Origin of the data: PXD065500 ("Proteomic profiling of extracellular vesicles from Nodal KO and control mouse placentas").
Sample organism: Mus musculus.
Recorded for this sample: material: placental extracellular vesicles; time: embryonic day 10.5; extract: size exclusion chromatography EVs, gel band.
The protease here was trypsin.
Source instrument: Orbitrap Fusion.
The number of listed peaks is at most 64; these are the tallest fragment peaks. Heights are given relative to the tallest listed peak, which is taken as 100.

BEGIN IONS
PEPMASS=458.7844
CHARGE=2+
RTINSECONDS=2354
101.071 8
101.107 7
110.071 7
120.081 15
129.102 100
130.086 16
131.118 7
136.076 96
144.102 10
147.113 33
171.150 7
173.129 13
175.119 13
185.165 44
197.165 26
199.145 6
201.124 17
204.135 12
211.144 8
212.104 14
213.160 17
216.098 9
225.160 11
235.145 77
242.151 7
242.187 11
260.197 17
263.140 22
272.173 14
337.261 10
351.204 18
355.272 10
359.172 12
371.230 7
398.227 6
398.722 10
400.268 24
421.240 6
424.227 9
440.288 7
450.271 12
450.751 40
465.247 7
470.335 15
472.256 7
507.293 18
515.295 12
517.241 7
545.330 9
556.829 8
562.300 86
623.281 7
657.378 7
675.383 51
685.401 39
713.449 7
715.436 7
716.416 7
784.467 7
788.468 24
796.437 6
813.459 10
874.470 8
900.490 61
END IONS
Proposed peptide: KLLPNFGK
How sure: almost certain
Other possibilities: none
Mass error: +0.1 ppm; Bonds covered: 7 of 7; Source protein: AMP deaminase 3 (Ampd3, O08739); Position in protein: 483-490; Observed mass: 915.554 Da; Order not shown by the fragments: none
Peak annotations:
101.107  a1
120.081  F immonium
129.102  y1-H2O
130.086  y1-NH3
147.113  y1
204.135  y2
225.160  b2-NH3
242.187  b2
337.261  b3-H2O
351.204  y3
355.272  b3
359.172  PNF internal
450.271  p-NH3^2
465.247  y4
472.256  LPNF internal
562.300  y5
675.383  y6
788.468  y7